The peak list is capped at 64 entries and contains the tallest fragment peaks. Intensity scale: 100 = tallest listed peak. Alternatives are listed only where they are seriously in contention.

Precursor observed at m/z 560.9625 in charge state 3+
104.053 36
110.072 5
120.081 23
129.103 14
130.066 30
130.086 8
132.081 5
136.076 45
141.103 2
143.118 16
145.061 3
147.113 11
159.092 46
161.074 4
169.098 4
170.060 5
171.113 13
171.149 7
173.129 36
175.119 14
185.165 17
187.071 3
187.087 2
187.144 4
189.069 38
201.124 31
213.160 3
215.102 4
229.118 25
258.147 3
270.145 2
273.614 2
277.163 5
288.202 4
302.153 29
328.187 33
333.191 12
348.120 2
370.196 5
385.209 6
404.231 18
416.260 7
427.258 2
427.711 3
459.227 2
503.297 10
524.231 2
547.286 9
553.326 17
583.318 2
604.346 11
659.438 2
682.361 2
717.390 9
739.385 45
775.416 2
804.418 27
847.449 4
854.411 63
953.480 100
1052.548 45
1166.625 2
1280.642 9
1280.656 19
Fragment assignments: 175.12 [y1], 288.20 [y2], 416.26 [y3], 553.33 [y4], 277.16 [y4 2+], 682.36 [y5], 739.39 [y6], 370.20 [y6 2+], 854.41 [y7], 427.71 [y7 2+], 953.48 [y8], 1052.55 [y9], 583.32 [y10 2+], 1280.66 [y11], 775.42 [y14 2+], 189.07 [b2], 302.15 [b3], 161.07 [a2], 143.12 [internal GL-CO], 171.11 [internal GL], 185.17 [internal LV-CO], 187.07 [internal GE], 201.12 [internal DL-CO], 213.16 [internal LV], 215.10 [internal VD], 229.12 [internal DL], 328.19 [internal LVD], 385.21 [internal GLVD], 427.26 [internal VDLV], 104.05 [immonium M], 110.07 [immonium H]
Assignment: MGLVDLVVDGEHQLR (prob. 0.99)
Mods: none
Chemical formula: C72H121N21O23S
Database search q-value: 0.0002
Species: Trypanosoma brucei
Measured neutral mass: 1679.866 Da
Residues whose order the peaks leave open: none

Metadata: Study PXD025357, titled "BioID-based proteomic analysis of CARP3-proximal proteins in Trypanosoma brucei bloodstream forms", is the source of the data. Biological source: Trypanosoma brucei. The sample: material: cells; time: bloodstream form. Proteins were proteolysed with trypsin. Which instrument? Q Exactive. Fragment peaks have been charge-reduced to 1+ wherever their charge could be determined.